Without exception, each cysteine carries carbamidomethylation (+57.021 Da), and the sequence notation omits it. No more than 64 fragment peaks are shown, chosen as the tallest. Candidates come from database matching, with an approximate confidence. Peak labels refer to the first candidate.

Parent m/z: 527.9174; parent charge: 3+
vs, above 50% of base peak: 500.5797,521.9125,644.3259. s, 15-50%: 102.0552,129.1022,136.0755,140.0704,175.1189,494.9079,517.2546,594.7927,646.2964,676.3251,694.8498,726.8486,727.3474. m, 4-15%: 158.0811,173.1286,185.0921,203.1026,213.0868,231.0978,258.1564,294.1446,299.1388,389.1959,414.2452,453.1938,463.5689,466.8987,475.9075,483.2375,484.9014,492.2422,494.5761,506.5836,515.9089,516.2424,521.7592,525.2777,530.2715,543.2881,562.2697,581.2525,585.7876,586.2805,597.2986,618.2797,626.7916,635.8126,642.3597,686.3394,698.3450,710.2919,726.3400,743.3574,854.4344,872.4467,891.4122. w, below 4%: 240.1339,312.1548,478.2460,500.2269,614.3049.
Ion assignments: 175.1189 = y1; 453.1938 = y3; 581.2525 = y4; 710.2919 = y5; 562.2697 = y8^2+; 626.7916 = y9^2+; 676.3251 = y10^2+; 726.8486 = y11^2+; 484.9014 = y11^3+; 231.0978 = b2; 872.4467 = b7; 389.1959 = y3-CH4SO; 517.2546 = y4-CH4SO; 646.2964 = y5-CH4SO; 530.2715 = y8-CH4SO^2+; 594.7927 = y9-CH4SO^2+; 618.2797 = y9-NH3^2+; 644.3259 = y10-CH4SO^2+; 694.8498 = y11-CH4SO^2+; 213.0868 = b2-H2O; 312.1548 = b3-H2O; 597.2986 = b5-H2O; 726.3400 = b6-H2O; 854.4344 = b7-H2O; 492.2422 = b8-H2O^2+; 102.0552 = a1; 203.1026 = a2; 506.5836 = parent-CH4SO^3+; 521.9125 = parent-H2O^3+; 414.2452 = int(REK); 543.2881 = int(EREK); 727.3474 = y11^2+ isotope
Shortlist:
1) ETVEREKEQM(ox)MR | possible, 50%
2) ETVEREKEQMM(ox)R | possible, 45%
Protein: Ezrin (EZR, P15311)

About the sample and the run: The sample comes from Homo sapiens. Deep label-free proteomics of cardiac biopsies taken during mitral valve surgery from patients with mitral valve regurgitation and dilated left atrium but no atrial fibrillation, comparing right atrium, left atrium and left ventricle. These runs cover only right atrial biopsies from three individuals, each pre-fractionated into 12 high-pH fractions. Recorded for this sample: material: right atrium biopsy; clinical group: mitral valve regurgitation; fraction: 5. The protease here was trypsin. Recorded with HCD fragmentation (instrument: Q Exactive).